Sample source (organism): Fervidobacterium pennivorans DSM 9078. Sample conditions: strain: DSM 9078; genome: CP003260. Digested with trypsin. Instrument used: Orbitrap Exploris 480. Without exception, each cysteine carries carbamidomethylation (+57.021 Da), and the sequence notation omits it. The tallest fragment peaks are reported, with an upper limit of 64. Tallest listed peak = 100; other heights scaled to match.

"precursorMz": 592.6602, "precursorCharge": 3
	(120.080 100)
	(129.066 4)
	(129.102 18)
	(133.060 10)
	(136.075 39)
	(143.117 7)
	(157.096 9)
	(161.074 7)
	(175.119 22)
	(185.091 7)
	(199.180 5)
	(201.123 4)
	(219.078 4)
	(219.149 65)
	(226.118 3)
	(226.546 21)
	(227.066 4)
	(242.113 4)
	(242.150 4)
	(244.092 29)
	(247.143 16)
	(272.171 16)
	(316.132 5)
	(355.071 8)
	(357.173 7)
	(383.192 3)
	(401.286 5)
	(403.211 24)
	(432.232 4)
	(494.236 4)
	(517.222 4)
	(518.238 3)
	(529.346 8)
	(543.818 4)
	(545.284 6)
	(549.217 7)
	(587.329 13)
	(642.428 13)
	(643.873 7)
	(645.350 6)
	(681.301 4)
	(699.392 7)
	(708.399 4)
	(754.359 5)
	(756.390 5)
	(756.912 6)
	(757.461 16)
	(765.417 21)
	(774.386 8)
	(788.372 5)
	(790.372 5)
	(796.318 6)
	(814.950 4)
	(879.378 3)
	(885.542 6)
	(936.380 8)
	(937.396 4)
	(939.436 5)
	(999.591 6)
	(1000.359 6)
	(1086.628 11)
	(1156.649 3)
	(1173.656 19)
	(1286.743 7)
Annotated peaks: 175.119 y1 | 401.286 y3 | 529.346 y4 | 642.428 y5 | 757.461 y6 | 885.542 y7 | 999.591 y8 | 1086.628 y9 | 543.818 y9++ | 1173.656 y10 | 587.329 y10++ | 1286.743 y11 | 643.873 y11++ | 765.417 y13++ | 814.950 y14++ | 247.143 b2 | 699.392 y12-NH3++ | 219.149 a2 | 201.123 internal LS | 242.150 internal QL | 244.092 internal DQ | 357.173 internal DQL | 120.080 imm F
Matches:
- FVDQLSSNKDIQIIR (0.99)
Precursor mass error: +0.6 ppm
Matched intensity: 56%
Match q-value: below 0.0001
Protein: ABC-type dipeptide transport system, periplasmic component (Ferpe_0304, H9UAA2)
Protein positions: 317-331
Taxon: Fervidobacterium pennivorans
Termini: one end was not made by the enzyme
Order not fixed by the main ion series: D3-Q4